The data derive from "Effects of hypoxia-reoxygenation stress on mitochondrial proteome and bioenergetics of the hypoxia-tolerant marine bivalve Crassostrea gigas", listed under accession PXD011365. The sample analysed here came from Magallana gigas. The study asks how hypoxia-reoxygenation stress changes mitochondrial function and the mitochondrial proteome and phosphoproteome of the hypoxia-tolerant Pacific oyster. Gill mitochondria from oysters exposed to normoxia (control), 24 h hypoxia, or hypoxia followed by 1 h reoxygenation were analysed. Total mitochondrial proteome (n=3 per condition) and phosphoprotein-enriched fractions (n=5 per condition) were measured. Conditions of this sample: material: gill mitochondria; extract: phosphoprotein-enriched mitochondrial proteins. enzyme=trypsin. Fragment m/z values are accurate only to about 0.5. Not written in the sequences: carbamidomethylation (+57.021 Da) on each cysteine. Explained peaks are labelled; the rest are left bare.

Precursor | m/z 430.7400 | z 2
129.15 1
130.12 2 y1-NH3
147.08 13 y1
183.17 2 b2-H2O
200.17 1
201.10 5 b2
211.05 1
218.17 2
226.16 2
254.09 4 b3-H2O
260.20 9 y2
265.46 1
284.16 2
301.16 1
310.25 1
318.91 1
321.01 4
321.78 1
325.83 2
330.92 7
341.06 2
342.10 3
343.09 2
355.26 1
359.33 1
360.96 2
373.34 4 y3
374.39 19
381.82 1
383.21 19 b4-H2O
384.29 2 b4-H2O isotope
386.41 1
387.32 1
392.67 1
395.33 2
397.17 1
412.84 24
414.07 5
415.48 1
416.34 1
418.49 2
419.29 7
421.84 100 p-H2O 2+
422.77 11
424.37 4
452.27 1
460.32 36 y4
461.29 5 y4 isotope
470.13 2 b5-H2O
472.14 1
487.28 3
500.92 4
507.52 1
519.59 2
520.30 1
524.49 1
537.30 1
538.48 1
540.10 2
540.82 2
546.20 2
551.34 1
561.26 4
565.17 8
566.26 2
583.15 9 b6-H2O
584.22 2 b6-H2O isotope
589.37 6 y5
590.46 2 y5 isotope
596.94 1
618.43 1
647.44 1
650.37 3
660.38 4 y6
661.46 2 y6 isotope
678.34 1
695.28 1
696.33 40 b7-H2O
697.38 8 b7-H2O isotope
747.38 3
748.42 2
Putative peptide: EAAESILK
Match probability: 0.98
Mods: none; Formula: C37H65N9O14; Calculated mass: 859.4651 Da; Precursor error: +0.4 ppm; Matched intensity: 62%; Bond coverage: 6 of 7; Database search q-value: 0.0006; Order not shown by the fragments: E1-A2